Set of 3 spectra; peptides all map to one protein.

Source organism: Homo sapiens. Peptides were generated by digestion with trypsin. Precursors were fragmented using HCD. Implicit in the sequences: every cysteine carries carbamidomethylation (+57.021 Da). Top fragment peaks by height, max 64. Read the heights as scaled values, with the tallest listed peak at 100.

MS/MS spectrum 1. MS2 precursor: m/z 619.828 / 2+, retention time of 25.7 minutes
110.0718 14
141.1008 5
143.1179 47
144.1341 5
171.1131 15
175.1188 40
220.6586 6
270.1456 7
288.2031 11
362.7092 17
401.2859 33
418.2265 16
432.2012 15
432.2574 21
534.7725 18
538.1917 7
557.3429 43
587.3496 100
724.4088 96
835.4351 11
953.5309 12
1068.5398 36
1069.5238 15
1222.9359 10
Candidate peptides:
#1 AVDTQHGEILR (confidence 99%)
What each peak is: H immonium at 110.0718, a(2) at 143.1179, b(2) at 171.1131, y(1) at 175.1188, y(2) at 288.2031, y(6)^2 at 362.7092, y(3) at 401.2859, y(7)-17^2 at 418.2265, y(9)^2 at 534.7725, y(5) at 587.3496, y(6) at 724.4088, y(7)-17 at 835.4351, y(9) at 1068.5398

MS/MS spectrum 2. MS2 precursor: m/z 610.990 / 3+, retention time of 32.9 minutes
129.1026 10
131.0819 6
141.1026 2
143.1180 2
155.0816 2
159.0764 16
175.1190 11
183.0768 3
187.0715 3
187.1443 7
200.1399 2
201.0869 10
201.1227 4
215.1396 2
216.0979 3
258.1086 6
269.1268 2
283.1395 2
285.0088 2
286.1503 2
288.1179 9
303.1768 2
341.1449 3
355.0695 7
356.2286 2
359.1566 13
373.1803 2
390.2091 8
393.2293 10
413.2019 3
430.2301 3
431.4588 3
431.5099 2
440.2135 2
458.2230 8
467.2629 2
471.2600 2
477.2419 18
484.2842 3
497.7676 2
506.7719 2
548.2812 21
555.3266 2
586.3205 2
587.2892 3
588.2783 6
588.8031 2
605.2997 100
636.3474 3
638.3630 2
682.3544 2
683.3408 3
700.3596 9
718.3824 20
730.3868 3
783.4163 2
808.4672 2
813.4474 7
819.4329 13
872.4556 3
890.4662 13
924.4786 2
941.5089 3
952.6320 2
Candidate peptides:
#1 TGEAVKNIQATLGASSQR (confidence 90%)
What each peak is: a(2) at 131.0819, b(2) at 159.0764, y(1) at 175.1190, EA-18 internal at 183.0768, GE internal at 187.0715, TL-28 internal at 187.1443, EA internal at 201.0869, TL internal at 215.1396, SQ internal at 216.0979, GEA internal at 258.1086, y(2)-17 at 286.1503, b(3) at 288.1179, y(2) at 303.1768, b(4)-18 at 341.1449, KNI internal at 356.2286, b(4) at 359.1566, y(3)-17 at 373.1803, y(3) at 390.2091, a(5) at 430.2301, b(5)-18 at 440.2135, b(5) at 458.2230, b(9)^2 at 471.2600, y(4) at 477.2419, KNIQ internal at 484.2842, b(10)-18^2 at 497.7676, b(10)^2 at 506.7719, y(5) at 548.2812, b(6) at 586.3205, y(6)-18 at 587.2892, y(6)-17 at 588.2783, y(6) at 605.2997, b(7)-18 at 682.3544, b(7)-17 at 683.3408, b(7) at 700.3596, y(7) at 718.3824, b(8) at 813.4474, y(8) at 819.4329, y(9)-18 at 872.4556, y(9) at 890.4662, b(9)-17 at 924.4786, b(9) at 941.5089

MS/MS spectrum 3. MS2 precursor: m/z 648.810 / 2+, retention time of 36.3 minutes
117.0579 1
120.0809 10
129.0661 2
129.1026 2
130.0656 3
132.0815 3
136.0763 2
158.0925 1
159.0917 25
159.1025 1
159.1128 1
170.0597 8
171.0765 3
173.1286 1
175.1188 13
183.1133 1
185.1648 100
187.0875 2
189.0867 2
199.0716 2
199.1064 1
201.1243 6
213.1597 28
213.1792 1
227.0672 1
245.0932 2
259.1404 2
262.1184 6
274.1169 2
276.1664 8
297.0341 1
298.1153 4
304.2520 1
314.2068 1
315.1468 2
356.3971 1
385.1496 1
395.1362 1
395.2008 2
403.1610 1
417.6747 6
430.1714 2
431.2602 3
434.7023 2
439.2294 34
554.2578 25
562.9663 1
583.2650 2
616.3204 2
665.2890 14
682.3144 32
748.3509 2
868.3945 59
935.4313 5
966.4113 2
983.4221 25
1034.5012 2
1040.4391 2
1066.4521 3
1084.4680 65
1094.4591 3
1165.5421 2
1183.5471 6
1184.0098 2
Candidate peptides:
#1 IVTDWQN[Deamidated]YTR (confidence 90%)
What each peak is: Y immonium at 136.0763, y(1)-17 at 158.0925, W immonium at 159.0917, VT-28 internal at 173.1286, y(1) at 175.1188, VT-18 internal at 183.1133, a(2) at 185.1648, VT internal at 201.1243, b(2) at 213.1597, y(2)-17 at 259.1404, y(2) at 276.1664, b(3) at 314.2068, WQ internal at 315.1468, TDW-18 internal at 385.1496, TDW internal at 403.1610, DWQ internal at 430.1714, y(6)^2 at 434.7023, y(3) at 439.2294, y(4) at 554.2578, y(9)-18^2 at 583.2650, y(5)-17 at 665.2890, y(5) at 682.3144, y(6) at 868.3945, y(7) at 983.4221, y(8)-18 at 1066.4521, y(8) at 1084.4680, y(9) at 1183.5471

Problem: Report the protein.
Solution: Scavenger receptor class A member 3 (SCARA3, Q6AZY7).

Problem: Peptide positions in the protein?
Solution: IVTDWQNYTR (251-260), TGEAVKNIQATLGASSQR (272-289), AVDTQHGEILR (440-450).

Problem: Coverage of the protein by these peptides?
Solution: The peptides include 39 of the 606 residues of the protein (6%).